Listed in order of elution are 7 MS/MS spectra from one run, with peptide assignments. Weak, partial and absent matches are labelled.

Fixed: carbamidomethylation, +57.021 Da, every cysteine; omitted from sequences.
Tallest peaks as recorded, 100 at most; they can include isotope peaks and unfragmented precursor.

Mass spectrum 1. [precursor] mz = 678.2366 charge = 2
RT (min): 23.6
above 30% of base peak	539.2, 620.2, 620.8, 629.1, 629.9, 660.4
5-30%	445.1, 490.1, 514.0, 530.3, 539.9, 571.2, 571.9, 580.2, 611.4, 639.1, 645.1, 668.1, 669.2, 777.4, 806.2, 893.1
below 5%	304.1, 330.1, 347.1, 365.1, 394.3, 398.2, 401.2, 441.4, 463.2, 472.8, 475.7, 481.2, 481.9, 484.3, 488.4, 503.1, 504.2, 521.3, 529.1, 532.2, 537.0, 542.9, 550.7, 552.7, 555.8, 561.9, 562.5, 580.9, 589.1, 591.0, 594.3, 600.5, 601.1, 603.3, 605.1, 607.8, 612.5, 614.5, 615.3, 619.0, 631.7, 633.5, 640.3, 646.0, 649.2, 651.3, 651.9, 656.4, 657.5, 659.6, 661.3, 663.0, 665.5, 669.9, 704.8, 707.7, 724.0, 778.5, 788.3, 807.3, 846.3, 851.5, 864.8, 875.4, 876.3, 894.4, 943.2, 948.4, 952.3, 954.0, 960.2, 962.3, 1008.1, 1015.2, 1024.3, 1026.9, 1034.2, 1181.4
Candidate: [Gln->pyro-Glu]-QS[Phospho]PSSS[Phospho]PTHER
Conf.: strong, 85%
Lower-ranked matches: [Gln->pyro-Glu]-QS[Phospho]PSSSPT[Phospho]HER, very weak, 5%
Too few site-determining ions to place the modification firmly.
Peak assignments (top candidate): 304.1 y2+ +ER; 639.1 y5+ +PTH; 806.2 y6+ +S[Phospho]; 893.1 y7+ +S; 539.2 y9++ +PS; 463.2 b4+; 1181.4 b10+; 788.3 y6-H2O+; 490.1 y9-H3PO4++; 365.1 b4-H3PO4+; 445.1 b4-H2O+; 532.2 b5-H2O+; 619.0 b6-H3PO4+; 629.1 p-H3PO4++; 669.2 p-H2O++; 807.3 y6+ isotope

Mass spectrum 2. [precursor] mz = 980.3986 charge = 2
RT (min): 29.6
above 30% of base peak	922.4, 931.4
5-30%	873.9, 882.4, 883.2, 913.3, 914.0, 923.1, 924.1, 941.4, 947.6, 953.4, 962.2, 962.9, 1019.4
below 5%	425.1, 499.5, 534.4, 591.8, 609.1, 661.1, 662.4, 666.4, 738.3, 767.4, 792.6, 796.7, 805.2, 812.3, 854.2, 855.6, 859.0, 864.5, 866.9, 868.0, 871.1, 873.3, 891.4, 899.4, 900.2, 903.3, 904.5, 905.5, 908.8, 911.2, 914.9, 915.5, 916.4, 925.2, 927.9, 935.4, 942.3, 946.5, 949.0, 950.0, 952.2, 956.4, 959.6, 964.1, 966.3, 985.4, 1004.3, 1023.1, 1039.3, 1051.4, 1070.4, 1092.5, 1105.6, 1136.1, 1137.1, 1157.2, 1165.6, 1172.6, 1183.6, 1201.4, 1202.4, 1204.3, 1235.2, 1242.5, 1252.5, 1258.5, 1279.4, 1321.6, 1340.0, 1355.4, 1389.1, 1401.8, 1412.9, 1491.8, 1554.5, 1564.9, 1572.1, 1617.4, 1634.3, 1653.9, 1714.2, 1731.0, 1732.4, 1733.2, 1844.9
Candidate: RASQS[Phospho]S[Phospho]LESSTGPSYSR
Conf.: weak, 40%
Lower-ranked matches: RAS[Phospho]QSS[Phospho]LESSTGPSYSR, weak, 40%; RAS[Phospho]QS[Phospho]SLESSTGPSYSR, very weak, 15%
Too few site-determining ions to place the modification firmly.
Peak assignments (top candidate): 666.4 y6+; 767.4 y7+ +T; 941.4 y9+ +SS; 1070.4 y10+ +E; 866.9 y15++; 1019.4 b8+; 1252.5 y12-H3PO4+; 873.3 b7-NH3+; 931.4 p-H3PO4++; 942.3 y9+ isotope

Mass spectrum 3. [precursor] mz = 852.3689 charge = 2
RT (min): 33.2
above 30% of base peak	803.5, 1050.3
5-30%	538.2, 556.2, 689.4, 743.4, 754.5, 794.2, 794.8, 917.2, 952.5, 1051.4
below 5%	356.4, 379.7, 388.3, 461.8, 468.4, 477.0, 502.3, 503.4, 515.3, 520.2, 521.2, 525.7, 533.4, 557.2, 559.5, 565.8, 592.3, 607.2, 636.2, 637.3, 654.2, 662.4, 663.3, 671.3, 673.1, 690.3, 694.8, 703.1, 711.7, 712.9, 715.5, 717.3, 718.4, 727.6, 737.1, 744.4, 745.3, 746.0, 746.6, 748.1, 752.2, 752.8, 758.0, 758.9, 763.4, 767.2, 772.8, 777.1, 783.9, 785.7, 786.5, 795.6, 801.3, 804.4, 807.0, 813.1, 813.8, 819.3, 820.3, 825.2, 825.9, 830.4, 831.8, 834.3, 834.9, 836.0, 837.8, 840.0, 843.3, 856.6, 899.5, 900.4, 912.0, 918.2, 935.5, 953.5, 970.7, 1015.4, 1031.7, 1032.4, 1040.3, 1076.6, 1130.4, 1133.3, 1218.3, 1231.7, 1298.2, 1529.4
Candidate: TVGTNT[Phospho]PPS[Phospho]PGFGRR
Conf.: moderate, 75%
Lower-ranked matches: TVGT[Phospho]NTPPS[Phospho]PGFGRR, very weak, 20%
Too few site-determining ions to place the modification firmly.
Peak assignments (top candidate): 592.3 y5+; 689.4 y6+ +P; 1050.3 y9+ +PPS[Phospho]; 654.2 b6+; 952.5 y9-H3PO4+; 743.4 y13-H2O++; 556.2 b6-H3PO4+; 917.2 b9-H3PO4+; 803.5 p-H3PO4++; 843.3 p-H2O++; 557.2 b6-H3PO4+ isotope; 690.3 y6+ isotope; 918.2 b9-H3PO4+ isotope; 1051.4 y9+ isotope

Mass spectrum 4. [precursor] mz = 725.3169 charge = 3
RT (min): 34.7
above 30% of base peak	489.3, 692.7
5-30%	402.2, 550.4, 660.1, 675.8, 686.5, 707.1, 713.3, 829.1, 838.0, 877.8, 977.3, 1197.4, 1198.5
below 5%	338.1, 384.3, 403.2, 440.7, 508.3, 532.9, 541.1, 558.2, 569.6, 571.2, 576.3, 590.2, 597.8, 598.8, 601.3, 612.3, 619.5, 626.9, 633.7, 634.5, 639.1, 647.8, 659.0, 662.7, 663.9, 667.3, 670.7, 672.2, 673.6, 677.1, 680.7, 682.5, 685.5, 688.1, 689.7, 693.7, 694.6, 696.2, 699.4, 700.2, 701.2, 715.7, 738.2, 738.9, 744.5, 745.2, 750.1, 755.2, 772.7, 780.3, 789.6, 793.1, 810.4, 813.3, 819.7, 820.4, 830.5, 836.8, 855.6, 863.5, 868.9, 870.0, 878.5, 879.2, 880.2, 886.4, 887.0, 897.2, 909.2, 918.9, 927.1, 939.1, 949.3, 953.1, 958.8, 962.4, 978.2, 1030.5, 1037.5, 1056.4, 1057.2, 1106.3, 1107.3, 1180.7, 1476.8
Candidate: LSHPPS[Phospho]PPSGCPS[Phospho]PTIPASK
Conf.: strong, 90%
Lower-ranked matches: LSHPPSPPS[Phospho]GCPS[Phospho]PTIPASK, very weak, 5%
Too few site-determining ions to place the modification firmly.
Peak assignments (top candidate): 402.2 y4+; 713.3 y7+ +PTI; 977.3 y9+ +PS[Phospho]; 489.3 y9++; 738.2 y14++; 918.9 y17++ +PPS[Phospho]; 1197.4 b11+; 879.2 y9-H3PO4+; 680.7 y13-H2O++; 870.0 y17-H3PO4++; 601.3 b6-H3PO4+; 550.4 b11-H3PO4++; 590.2 b11-H2O++; 598.8 b12-H3PO4++; 682.5 b13-H3PO4++; 838.0 b16-H3PO4++; 877.8 b16-H2O++; 692.7 p-H3PO4+++; 403.2 y4+ isotope; 880.2 y9-H3PO4+ isotope; 978.2 y9+ isotope; 1198.5 b11+ isotope

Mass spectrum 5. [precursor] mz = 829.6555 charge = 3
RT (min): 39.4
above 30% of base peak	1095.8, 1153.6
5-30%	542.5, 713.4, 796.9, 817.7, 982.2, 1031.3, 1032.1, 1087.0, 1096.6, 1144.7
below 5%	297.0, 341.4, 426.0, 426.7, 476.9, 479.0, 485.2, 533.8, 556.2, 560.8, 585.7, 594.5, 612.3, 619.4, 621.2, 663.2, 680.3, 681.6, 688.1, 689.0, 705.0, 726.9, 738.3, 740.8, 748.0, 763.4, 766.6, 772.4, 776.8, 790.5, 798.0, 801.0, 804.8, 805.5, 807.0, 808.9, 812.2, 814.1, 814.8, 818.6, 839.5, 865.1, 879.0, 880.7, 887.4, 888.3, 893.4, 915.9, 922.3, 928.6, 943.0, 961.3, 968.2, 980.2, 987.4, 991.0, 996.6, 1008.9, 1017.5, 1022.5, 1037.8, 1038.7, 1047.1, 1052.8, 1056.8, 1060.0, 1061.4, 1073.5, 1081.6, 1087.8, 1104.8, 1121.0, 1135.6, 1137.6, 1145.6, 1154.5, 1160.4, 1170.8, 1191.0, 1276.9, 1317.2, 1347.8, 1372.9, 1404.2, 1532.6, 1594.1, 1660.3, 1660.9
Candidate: KQSQIQNQQSS[Phospho]DLDS[Phospho]DVEDY
Conf.: moderate, 65%
Lower-ranked matches: KQSQIQNQQS[Phospho]SDLDS[Phospho]DVEDY, very weak, 25%
Too few site-determining ions to place the modification firmly.
Peak assignments (top candidate): 297.0 y2+ +DY; 426.0 y3+ +E; 713.4 b6+; 726.9 b12++; 1031.3 b17++; 1095.8 b18++ +E; 1153.6 b19++ +D; 1022.5 b17-H2O++; 1047.1 b18-H3PO4++; 1087.0 b18-H2O++; 1104.8 b19-H3PO4++; 1144.7 b19-H2O++; 796.9 p-H3PO4+++

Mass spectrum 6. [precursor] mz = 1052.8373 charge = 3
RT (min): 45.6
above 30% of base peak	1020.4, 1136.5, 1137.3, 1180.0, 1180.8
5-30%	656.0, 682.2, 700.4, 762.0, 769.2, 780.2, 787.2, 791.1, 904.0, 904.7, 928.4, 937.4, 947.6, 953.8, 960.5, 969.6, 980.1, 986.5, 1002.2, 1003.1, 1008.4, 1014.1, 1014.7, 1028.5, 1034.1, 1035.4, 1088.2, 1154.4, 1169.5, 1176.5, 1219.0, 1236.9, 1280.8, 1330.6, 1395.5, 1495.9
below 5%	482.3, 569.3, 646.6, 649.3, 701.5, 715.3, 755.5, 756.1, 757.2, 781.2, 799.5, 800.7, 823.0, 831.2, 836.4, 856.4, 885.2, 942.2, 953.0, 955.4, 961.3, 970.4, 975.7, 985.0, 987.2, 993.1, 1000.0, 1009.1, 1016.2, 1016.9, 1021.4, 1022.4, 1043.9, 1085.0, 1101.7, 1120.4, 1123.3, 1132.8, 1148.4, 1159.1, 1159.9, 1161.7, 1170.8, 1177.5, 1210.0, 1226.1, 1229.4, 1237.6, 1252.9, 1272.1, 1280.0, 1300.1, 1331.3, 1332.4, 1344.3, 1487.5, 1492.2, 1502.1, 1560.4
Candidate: TVS[Phospho]ETSLSPAPSLPEAAQRPEEPVPEAMR
Conf.: weak, 50%
Lower-ranked matches: T[Phospho]VSETSLSPAPSLPEAAQRPEEPVPEAMR, weak, 45%
Too few site-determining ions to place the modification firmly.
Peak assignments (top candidate): 799.5 y7+; 928.4 y8+ +E; 1154.4 y10+ +PE; 656.0 y11++ +R; 791.1 y14++ +AAQ; 904.0 y16++ +PE; 960.5 y17++ +L; 1088.2 y20++ +APS; 1136.5 y21++ +P; 1236.9 y23++ +LS; 1330.6 y25++ +TS; 1237.6 b12+; 700.4 b7-H3PO4+; 955.4 b10-H3PO4+; 1035.4 b10-H2O+; 953.0 b19-H3PO4++; 787.2 y22+++ or b8-H3PO4+; 986.5 y27+++ or y28-H3PO4+++; 1180.0 y22++ or b22++; 1020.4 p-H3PO4+++

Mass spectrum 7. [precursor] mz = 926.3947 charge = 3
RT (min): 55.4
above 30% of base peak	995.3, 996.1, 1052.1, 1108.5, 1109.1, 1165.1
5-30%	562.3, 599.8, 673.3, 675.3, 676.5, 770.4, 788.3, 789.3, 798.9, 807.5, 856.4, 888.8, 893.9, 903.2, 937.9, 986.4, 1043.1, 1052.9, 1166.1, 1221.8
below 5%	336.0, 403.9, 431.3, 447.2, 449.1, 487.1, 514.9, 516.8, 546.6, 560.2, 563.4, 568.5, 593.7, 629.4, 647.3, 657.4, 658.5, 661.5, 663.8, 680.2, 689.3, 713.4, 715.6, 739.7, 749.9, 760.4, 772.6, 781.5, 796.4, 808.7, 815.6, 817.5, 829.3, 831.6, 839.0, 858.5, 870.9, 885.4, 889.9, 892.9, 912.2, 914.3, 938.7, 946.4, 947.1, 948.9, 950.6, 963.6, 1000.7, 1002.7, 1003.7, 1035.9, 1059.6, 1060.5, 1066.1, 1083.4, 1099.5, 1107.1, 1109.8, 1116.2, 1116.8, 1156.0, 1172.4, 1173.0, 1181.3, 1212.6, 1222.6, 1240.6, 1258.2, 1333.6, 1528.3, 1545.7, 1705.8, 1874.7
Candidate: DGYLLLLDYDS[Phospho]DEEEEQAHSEVK
Conf.: moderate, 75%
Lower-ranked matches: DGYLLLLDYDSDEEEEQAHS[Phospho]EVK, very weak, 20%
Too few site-determining ions to place the modification firmly.
Peak assignments (top candidate): 798.9 y13++; 856.4 y14++ +D; 1874.7 y15+ +Y; 937.9 y15++; 995.3 y16++ +D; 1052.1 y17++ +L; 1108.5 y18++ +L; 1165.1 y19++ +L; 1221.8 y20++ +L; 336.0 b3+ +DGY; 449.1 b4+ +L; 562.3 b5+ +L; 675.3 b6+ +L; 788.3 b7+ +L; 903.2 b8+ +D; 1181.3 b10+ +YD; 749.9 y13-H3PO4++; 807.5 y14-H3PO4++; 888.8 y15-H3PO4++; 946.4 y16-H3PO4++; 986.4 y16-H2O++; 1099.5 y18-H2O++; 1116.2 y19-H3PO4++; 1156.0 y19-H2O++; 1172.4 y20-H3PO4++; 1212.6 y20-H2O++; 657.4 b6-H2O+; 770.4 b7-H2O+; 1109.8 b19-H3PO4++; 647.3 a6+; 563.4 b5+ isotope; 676.5 b6+ isotope; 789.3 b7+ isotope

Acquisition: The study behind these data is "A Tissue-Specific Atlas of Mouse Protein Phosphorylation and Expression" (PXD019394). The sample derives from Mus musculus. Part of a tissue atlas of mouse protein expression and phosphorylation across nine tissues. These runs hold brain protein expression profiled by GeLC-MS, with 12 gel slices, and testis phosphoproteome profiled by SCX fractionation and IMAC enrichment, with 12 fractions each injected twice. Tissue protein extracts separated by SDS-PAGE (65 µg), gel slices digested in-gel with trypsin; phosphopeptides enriched by SCX fractionation and IMAC; LC-MS/MS on LTQ-Velos-Orbitrap. Recorded for this sample: run type: fraction series; material: testis; extract: phosphopeptides, SCX-IMAC enrichment; fraction: 6. Protein cleavage by trypsin. Note that fragmentation was by CID. MS2 resolution: low (0.5 m/z tolerance).